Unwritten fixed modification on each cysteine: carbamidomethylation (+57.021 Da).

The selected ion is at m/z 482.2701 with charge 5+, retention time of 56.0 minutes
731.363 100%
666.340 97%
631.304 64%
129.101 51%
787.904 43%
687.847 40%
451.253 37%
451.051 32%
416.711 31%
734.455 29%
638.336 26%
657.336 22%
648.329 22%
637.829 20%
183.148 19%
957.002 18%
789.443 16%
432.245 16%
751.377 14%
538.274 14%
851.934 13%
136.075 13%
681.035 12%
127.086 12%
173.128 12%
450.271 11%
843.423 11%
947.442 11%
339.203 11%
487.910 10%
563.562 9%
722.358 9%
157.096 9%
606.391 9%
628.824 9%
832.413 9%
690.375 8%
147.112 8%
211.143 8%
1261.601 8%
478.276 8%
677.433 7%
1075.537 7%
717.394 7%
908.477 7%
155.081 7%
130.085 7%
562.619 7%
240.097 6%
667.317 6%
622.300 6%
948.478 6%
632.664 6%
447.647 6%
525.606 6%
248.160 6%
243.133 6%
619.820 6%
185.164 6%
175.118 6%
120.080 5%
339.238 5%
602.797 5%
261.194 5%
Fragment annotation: 147.112: y1, 248.160: y2, 432.245: y4, 717.394: y6, 832.413: y7, 416.711: y7^2, 947.442: y8, 1075.537: y9, 538.274: y9^2, 602.797: y10^2, 1261.601: y11, 631.304: y11^2, 687.847: y12^2, 731.363: y13^2, 487.910: y13^3, 787.904: y14^2, 525.606: y14^3, 851.934: y15^2, 908.477: y16^2, 957.002: y17^2, 638.336: y17^3, 681.035: y18^3, 451.051: y20^5, 157.096: b2, 130.085: y1-NH3, 622.300: y11-H2O^2, 722.358: y13-H2O^2, 843.423: y15-NH3^2, 129.101: a2, 127.086: int. GP-CO, 155.081: int. GP, 183.148: int. PL-CO, 211.143: int. PL, 339.203: int. PLQ, 339.238: int. PLK, 677.433: int. PLKPLQ, 451.253: y20^5+i
Peptide candidates:
* VGPLKPLQISLGEKDDREPSTK (0.99)
Mods: none; Formula: C105H179N29O35; Error: +0.9 ppm; Share of listed intensity explained: 65%; Cleavages seen: 17 of 21; Neutral mass: 2406.314 Da; Order not shown by the fragments: V1-G2, P3-L4, R17-E18, P19-S20

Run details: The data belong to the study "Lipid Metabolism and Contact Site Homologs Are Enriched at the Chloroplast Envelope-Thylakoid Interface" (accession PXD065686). Species: Lathyrus oleraceus. Recorded for this sample: material: chloroplast membrane fraction; extract: sucrose gradient membrane fraction, in-gel tryptic digest. The proteins underwent trypsin digestion. The measurements were made on Orbitrap Eclipse.